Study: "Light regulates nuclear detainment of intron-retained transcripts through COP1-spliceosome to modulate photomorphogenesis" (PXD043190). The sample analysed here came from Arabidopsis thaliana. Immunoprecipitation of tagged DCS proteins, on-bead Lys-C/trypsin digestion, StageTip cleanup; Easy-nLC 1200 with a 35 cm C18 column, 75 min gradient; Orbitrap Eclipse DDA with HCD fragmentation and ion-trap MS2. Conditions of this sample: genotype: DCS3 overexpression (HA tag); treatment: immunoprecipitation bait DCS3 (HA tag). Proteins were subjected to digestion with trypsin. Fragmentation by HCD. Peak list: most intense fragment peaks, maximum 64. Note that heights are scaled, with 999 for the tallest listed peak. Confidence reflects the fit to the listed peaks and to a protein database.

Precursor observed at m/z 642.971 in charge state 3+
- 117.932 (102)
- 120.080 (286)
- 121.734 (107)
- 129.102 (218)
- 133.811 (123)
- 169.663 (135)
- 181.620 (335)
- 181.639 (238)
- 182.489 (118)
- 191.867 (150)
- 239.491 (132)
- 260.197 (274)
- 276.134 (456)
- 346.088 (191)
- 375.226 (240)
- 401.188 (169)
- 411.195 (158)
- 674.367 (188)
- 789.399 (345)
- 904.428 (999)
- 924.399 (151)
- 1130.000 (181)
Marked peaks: 904.428 y8, 276.134 b2, 789.399 y7, 120.080 immonium F, 260.197 y2, 375.226 y3, 129.102 y1-H2O, 346.088 int(DDD), 674.367 y6, 924.399 b8
Match: FQMLETSSVDDDLADLK
How sure: 0.90
Molecular formula: C82H131N19O32S
Bonds covered: 7 of 16
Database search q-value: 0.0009
Order not shown by the fragments: F1-Q2, M3-S8, D12-A14, L16-K17